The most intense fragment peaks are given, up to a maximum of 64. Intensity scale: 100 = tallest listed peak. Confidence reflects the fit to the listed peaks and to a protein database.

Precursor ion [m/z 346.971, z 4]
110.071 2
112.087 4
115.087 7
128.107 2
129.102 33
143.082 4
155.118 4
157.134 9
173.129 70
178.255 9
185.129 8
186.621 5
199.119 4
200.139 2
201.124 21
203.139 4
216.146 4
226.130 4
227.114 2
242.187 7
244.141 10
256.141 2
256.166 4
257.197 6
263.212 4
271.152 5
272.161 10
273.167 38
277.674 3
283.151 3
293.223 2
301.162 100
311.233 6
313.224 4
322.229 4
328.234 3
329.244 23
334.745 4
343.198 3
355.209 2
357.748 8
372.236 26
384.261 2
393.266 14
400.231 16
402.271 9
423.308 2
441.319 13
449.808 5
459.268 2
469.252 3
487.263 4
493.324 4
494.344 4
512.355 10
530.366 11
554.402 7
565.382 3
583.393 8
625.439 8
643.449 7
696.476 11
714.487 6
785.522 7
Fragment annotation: y2+ at 203.139; y4+ at 402.271; y5+ at 530.366; y6+ at 643.449; y6++ at 322.229; y7+ at 714.487; y7++ at 357.748; y8+ at 785.522; y8++ at 393.266; y9++ at 449.808; y10++ at 493.324; b2+ at 244.141; b3+ at 301.162; b4+ at 400.231; b5+ at 487.263; y2-H2O+ at 185.129; y3-H2O+ at 256.166; y4-H2O+ at 384.261; b2-H2O+ at 226.130; b2-NH3+ at 227.114; b3-H2O+ at 283.151; b5-H2O+ at 469.252; a2+ at 216.146; a3+ at 273.167; a4+ at 372.236; a5+ at 459.268; internal AA-CO at 115.087; internal AA at 143.082; internal SL-CO at 173.129; internal KA at 200.139; internal SL at 201.124; internal LK at 242.187; internal KK at 257.197; internal SLA at 272.161; internal ALK at 313.224; internal KKA at 328.234; internal SLAA at 343.198; internal ALKK at 441.319; Imm-R-NH3 at 112.087
Suggested sequence: RSGVSLAALKKALA
Certainty: very high, 99%
Modifications: none
Chemical formula: C61H113N19O17
Theoretical neutral mass: 1383.8562 Da
Bonds covered: 10 of 13
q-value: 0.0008
Peptide ends: one end was not made by the enzyme
Residues the ladder does not order: R1-S2, K11-A12, L13-A14

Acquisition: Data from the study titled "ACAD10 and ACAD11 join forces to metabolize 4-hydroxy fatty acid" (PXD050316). Sampled organism(s): Homo sapiens. Recorded for this sample: material: cell lysate affinity pull-down; extract: anti-HA pull-down. Digestion protease: Glu-C. Data were collected with HCD fragmentation on Orbitrap Fusion Lumos.